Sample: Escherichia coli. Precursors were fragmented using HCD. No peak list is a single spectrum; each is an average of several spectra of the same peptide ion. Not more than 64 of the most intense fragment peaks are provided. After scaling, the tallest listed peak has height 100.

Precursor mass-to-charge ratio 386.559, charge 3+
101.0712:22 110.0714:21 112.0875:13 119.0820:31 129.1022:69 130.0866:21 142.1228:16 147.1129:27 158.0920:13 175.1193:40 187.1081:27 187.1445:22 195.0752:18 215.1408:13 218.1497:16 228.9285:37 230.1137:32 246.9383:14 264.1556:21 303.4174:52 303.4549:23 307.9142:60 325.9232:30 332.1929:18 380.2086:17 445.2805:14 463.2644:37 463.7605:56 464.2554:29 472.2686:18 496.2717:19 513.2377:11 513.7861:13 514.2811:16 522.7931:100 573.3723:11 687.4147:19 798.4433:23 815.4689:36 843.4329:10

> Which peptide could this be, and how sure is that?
{"ITQQNKLNAK": "very strong, 99%"}

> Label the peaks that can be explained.
522.7931: y9^2+; 129.1022: y1-H2O; 463.7605: y8-NH3^2+; 815.4689: y7; 230.1137: int. TQ; 464.2554: y8-NH3^2+ 13C; 147.1129: y1; 798.4433: y7-NH3; 187.1445: a2; 101.0712: imm(Q); 130.0866: y1-NH3; 687.4147: y6; 472.2686: y8^2+; 332.1929: y3; 218.1497: y2; 514.2811: y9-NH3^2+; 445.2805: y4; 513.7861: y9-H2O^2+; 215.1408: b2; 573.3723: y5

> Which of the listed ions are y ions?
y1, y2, y3, y4, y5, y6, y7, y8 and y9.

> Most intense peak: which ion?
m/z 522.7931 is labelled y9^2+, which refers to the last 9 residues (TQQNKLNAK), charge 2+.

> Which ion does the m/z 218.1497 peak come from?
You are looking at y2 at m/z 218.1497, which corresponds to the last 2 residues (AK), charge 1+.

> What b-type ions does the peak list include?
b2.